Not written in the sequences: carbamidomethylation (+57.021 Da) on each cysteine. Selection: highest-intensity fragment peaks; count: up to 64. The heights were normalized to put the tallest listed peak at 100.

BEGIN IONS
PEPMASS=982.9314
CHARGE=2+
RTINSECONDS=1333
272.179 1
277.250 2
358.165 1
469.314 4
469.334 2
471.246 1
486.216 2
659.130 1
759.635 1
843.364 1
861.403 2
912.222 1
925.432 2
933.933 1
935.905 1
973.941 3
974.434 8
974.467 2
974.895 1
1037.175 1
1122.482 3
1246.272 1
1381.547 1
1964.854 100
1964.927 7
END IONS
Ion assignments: [(469.314, "y4"), (1122.482, "y9"), (358.165, "b3 +EDI"), (471.246, "b4 +L"), (843.364, "b7 +ENE"), (861.403, "y7-NH3"), (933.933, "precursor-H3PO4++"), (973.941, "precursor-H2O++"), (974.434, "precursor-NH3++"), (1964.854, "precursor")]
Candidate: EDILENEDEQNS[Phospho]PPKK
Reliability: probable
Modifications: phosphorylation on S12 | Formula: C78H126N21O36P | Calculated mass: 1963.8412 Da | Backbone bonds with an ion: 4 of 15 | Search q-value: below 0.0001 | Protein match: Sister chromatid cohesion protein PDS5 homolog B (PDS5B, Q9NTI5) | Position in protein: 1272-1287 | Neutral mass: 1963.848 Da | Residues the ladder does not order: E1-I3, E5-E7, D8-S12, P13-K16

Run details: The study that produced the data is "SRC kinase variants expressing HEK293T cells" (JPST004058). Sample origin: Homo sapiens. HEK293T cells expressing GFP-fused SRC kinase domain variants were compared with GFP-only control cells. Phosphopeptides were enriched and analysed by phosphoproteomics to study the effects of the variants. Protease used: trypsin.